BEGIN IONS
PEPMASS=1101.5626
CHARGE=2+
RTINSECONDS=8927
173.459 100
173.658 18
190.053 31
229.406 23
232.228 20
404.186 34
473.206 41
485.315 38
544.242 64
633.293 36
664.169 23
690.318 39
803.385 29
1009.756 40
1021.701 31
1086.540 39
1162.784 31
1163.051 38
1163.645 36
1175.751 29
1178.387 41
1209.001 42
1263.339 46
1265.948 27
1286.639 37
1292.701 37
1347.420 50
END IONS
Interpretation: [Acetyl]-M[Oxidation]ITSAAGIISLLDEDEPQLK
Conf.: fairly confident, 90%
Chemical formula: C95H160N22O35S
Calculated mass: 2201.1137 Da
Share of listed intensity explained: 38%
Cleavages seen: 8 of 19
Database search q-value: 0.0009
Measured neutral mass: 2201.111 Da
Residues the ladder does not order: I2-T3, S4-A6, S10-L11, L12-E16, P17-K20
Explained peaks: 190.053 [b(1)], 404.186 [b(3)], 473.206 [b(4)-H2O], 485.315 [y(4)], 544.242 [b(5)-H2O], 633.293 [b(6)], 690.318 [b(7)], 803.385 [b(8)], 1086.540 [y(9)], 1286.639 [y(11)]

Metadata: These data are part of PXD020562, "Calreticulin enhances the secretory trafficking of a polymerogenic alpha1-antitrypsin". Species of origin: Homo sapiens. Sample conditions: strain: Huh7.5; material: hepatoma cells; treatment: transfected with eYFP-ATZ; extract: GFP-Trap pull-down of eYFP-ATZ. The proteins were cleaved with trypsin. The method of fragmentation was HCD.